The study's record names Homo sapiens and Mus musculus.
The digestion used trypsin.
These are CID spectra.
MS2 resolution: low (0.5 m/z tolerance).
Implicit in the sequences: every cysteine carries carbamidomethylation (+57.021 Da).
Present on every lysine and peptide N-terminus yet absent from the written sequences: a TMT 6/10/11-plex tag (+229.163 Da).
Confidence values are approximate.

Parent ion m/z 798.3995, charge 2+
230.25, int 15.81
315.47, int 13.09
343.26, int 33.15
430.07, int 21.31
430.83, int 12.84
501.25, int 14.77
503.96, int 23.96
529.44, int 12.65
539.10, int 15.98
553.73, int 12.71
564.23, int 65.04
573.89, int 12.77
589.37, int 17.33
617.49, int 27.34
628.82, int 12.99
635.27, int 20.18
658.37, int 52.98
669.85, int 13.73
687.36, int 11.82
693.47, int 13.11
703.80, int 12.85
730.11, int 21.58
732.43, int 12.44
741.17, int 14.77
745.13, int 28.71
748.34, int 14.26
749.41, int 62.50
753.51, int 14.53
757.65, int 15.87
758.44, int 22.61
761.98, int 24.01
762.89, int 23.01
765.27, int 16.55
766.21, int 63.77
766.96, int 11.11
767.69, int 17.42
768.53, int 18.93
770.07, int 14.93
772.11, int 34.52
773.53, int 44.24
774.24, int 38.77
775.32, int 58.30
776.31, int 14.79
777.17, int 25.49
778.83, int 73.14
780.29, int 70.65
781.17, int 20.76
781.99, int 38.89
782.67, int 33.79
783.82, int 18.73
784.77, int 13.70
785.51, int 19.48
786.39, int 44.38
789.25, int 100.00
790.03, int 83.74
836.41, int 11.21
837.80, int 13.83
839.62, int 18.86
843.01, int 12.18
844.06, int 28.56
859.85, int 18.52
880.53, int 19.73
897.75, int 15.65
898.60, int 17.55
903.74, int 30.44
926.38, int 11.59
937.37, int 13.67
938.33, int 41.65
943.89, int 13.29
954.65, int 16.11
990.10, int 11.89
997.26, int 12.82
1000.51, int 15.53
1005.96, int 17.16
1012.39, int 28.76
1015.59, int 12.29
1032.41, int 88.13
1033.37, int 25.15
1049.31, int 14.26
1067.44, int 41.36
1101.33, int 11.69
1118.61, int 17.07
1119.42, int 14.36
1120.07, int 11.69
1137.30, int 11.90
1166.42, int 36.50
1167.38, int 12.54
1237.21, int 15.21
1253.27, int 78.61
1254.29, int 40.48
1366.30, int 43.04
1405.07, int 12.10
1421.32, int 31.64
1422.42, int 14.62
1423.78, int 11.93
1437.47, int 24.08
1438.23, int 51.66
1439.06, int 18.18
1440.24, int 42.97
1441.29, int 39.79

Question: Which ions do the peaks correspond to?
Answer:
564.23 → y5
938.33 → y8 +NME
1067.44 → y9 +E
1166.42 → y10 +V
343.26 → b1 +L
430.07 → b2 +S
658.37 → b4 +VE
1032.41 → b7 +NME
501.25 → a3
789.25 → p-H2O^2
1033.37 → b7 M+1
1167.38 → y10 M+1

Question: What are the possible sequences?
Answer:
  LSVENMESSSQR	almost certain

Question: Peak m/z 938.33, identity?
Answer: At m/z 938.33: y8, corresponding to the last 8 residues (NMESSSQR), charge 1+.

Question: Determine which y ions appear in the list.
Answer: y5, y8, y9 and y10.